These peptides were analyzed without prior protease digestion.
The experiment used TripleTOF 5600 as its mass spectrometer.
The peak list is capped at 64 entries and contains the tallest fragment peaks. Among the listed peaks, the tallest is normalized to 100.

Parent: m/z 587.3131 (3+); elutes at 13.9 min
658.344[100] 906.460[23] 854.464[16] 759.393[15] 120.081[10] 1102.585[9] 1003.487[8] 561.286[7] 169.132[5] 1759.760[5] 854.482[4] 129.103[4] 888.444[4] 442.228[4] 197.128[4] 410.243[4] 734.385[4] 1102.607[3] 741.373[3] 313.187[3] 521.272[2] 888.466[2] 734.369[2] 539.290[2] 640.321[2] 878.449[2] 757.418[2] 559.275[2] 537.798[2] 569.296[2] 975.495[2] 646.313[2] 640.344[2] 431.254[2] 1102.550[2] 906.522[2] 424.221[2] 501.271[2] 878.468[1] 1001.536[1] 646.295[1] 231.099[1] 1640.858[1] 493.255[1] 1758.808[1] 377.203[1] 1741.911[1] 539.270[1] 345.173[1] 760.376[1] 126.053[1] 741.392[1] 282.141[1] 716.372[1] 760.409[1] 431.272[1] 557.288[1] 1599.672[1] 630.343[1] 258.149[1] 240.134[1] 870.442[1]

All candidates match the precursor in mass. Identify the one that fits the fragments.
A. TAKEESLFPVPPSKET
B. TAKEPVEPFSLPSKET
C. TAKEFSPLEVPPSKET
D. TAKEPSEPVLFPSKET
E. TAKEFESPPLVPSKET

Select A (TAKEESLFPVPPSKET). b and y ions matched to peaks: 13 for A, 3 for B, 7 for C, 3 for D and 3 for E.

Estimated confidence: very strong
Matched peaks:
- imm. F, 120.081
- internal-PV-CO, 169.132
- internal-PV, 197.128
- y2-H2O, 231.099
- internal-KE-H2O, 240.134
- internal-KE, 258.149
- internal-PPS, 282.141
- internal-PSK, 313.187
- internal-SKE, 345.173
- y3, 377.203
- internal-PPSK, 410.243
- internal-PSKE, 442.228
- b9-H2O(2+), 493.255
- y9(2+), 501.271
- internal-PPSKE, 539.290
- b5, 559.275
- y5, 561.286
- b6, 646.313
- y6, 658.344
- b7-H2O, 741.373
- y7, 757.418
- b7, 759.393
- b7 iso1, 760.409
- y8, 854.464
- a8, 878.468
- b8-H2O, 888.444
- b8, 906.460
- y9, 1001.536
- b10, 1102.585
- b15, 1640.858